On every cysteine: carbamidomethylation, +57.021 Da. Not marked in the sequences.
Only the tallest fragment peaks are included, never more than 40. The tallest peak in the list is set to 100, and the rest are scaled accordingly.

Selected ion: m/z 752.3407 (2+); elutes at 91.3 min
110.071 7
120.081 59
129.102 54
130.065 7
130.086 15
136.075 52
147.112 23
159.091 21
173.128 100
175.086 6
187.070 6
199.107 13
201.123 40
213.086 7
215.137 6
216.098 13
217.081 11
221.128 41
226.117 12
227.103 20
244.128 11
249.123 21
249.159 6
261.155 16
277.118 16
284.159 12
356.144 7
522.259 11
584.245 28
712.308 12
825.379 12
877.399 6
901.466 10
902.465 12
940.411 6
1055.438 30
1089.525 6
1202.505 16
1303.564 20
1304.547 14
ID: SITFDDLQCYNK
Confidence: 0.99
Calculated mass: 1502.6711 Da; Precursor error: -2.9 ppm; Share of listed intensity explained: 73%; Cleavages seen: 9 of 11; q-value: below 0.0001; Measured neutral mass: 1502.667 Da
Peak labels: F immonium 120.081; y1-18 129.102; y1-17 130.086; Y immonium 136.075; y1 147.112; a2 173.128; b2 201.123; internal IT 215.137; internal TF-28 221.128; y2-17 244.128; internal TF 249.123; y2 261.155; b3-18 284.159; y4 584.245; y5 712.308; y6 825.379; y7 940.411; y8 1055.438; y9 1202.505; y10 1303.564

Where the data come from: This one is from Mytilus edulis. Experimental condition: material: digestive gland mitochondria; extract: phosphoprotein enrichment; treatment: normoxic control. The proteins had been digested by trypsin. Acquisition instrument: Q Exactive.